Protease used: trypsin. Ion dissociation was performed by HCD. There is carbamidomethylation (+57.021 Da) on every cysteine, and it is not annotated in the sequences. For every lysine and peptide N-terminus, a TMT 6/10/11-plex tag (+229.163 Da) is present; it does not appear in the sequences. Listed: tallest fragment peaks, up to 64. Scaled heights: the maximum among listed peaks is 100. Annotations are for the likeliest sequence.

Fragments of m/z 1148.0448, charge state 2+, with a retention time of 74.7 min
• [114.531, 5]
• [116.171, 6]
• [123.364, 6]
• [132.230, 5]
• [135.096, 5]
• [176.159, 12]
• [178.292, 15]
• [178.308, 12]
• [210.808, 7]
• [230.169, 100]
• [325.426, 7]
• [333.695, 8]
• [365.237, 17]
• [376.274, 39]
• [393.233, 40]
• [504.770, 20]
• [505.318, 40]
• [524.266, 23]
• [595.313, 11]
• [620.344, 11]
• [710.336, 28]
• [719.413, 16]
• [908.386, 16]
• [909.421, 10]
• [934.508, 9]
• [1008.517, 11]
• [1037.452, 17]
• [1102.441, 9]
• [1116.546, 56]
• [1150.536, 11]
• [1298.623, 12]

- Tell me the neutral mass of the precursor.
  2294.075 Da, calculated as (m/z − 1.00728) × 2.

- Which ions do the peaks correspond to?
  y1+ 376.274
y2+ 505.318
y3+ 620.344
y4+ 719.413
y6+ 934.508
b1+ 393.233
b3+ 595.313
b4+ 710.336
a1+ 365.237
tag ion 230.169

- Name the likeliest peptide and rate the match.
  YMADM[Oxidation]DELFSQVDEK
Est. probability: 99%